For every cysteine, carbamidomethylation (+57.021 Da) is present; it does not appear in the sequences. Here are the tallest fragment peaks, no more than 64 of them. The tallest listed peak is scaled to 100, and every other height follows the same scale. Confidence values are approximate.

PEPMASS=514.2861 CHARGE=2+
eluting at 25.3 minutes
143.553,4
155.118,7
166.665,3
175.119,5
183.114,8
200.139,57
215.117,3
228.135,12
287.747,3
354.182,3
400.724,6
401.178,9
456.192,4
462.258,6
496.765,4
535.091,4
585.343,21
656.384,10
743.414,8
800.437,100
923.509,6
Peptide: NIGSAPNAKR
Est. probability: 99%
Modified residues: none; Elemental formula: C42H74N16O14; Share of listed intensity explained: 77%; Bonds covered: 5 of 9; Protein match: ATP synthase subunit f, mitochondrial (ATP17, Q06405); Protein's organism: Saccharomyces cerevisiae; Neutral mass: 1026.558 Da; Residues whose order the peaks leave open: N1-I2, P6-K9
Fragment ions:
143.553,4 "?"
155.118,7 "?"
166.665,3 "?"
175.119,5 "y_1"
183.114,8 "?"
200.139,57 "a_2"
215.117,3 "?"
228.135,12 "b_2"
287.747,3 "?"
354.182,3 "?"
400.724,6 "y_8^2"
401.178,9 "?"
456.192,4 "?"
462.258,6 "?"
496.765,4 "?"
535.091,4 "?"
585.343,21 "y_5"
656.384,10 "y_6"
743.414,8 "y_7"
800.437,100 "y_8"
923.509,6 "?"

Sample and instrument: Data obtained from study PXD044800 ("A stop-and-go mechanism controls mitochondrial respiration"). The biological source of the sample is Saccharomyces cerevisiae. Sample details: material: mitochondria. Peptides were produced with trypsin as the protease. The experiment used Orbitrap Exploris 480 as its mass spectrometer.